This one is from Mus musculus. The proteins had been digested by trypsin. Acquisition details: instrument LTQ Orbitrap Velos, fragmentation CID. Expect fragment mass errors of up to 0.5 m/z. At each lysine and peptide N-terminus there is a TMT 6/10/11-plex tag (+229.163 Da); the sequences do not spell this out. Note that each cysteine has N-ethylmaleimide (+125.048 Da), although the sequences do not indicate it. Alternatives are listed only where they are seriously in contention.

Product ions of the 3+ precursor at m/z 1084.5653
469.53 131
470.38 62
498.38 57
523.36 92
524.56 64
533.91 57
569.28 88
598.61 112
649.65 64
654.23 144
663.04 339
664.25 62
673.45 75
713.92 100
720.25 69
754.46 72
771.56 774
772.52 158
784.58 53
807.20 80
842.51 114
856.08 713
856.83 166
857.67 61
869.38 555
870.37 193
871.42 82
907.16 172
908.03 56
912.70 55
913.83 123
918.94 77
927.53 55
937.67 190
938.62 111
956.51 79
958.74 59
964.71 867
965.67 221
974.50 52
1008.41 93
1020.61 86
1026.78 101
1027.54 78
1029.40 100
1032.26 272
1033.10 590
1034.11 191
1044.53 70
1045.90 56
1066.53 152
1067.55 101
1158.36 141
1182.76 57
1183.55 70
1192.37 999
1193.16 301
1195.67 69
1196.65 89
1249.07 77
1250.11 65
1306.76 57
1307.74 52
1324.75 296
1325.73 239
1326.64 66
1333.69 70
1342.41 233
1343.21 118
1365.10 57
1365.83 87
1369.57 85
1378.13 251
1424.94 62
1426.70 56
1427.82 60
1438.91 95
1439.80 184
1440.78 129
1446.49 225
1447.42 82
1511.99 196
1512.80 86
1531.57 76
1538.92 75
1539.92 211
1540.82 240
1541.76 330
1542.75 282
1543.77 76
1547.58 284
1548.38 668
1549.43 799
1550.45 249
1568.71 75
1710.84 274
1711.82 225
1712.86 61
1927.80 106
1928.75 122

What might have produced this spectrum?
MHAGQDKAEDAAEDEEEGKFK - 0.99

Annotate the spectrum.
m/z 469.53: y4^2
m/z 498.38: b2
m/z 523.36: y2
m/z 533.91: y5^2
m/z 569.28: b3
m/z 598.61: y6^2
m/z 663.04: y7^2
m/z 713.92: b9^2
m/z 754.46: b5
m/z 771.56: b10^2
m/z 807.20: b11^2
m/z 842.51: b12^2
m/z 856.08: y11^2
m/z 869.38: b6
m/z 870.37: b6+i
m/z 907.16: b13^2
m/z 913.83: y12^2
m/z 918.94: y19^3
m/z 937.67: y4
m/z 938.62: y4+i
m/z 964.71: b14^2 or y20^3
m/z 1029.40: b15^2
m/z 1066.53: y5
m/z 1067.55: y5+i
m/z 1158.36: b17^2
m/z 1192.37: y15^2
m/z 1195.67: y6
m/z 1306.76: y7-H2O
m/z 1324.75: y7
m/z 1325.73: y7+i
m/z 1342.41: y18^2
m/z 1365.10: b19^2
m/z 1378.13: y19^2
m/z 1426.70: b9
m/z 1427.82: b9+i
m/z 1438.91: b20^2
m/z 1439.80: y8
m/z 1440.78: y8+i
m/z 1446.49: y20^2
m/z 1541.76: b10
m/z 1542.75: b10+i
m/z 1568.71: y9
m/z 1710.84: y11
m/z 1711.82: y11+i
m/z 1927.80: b14
m/z 1928.75: b14+i

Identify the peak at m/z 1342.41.
At m/z 1342.41 the ion is y18^2, which denotes the last 18 residues (GQDKAEDAAEDEEEGKFK), charge 2+.

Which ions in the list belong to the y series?
y2, y4, y5, y6, y7, y8, y9, y11, y12, y15, y18, y19 and y20.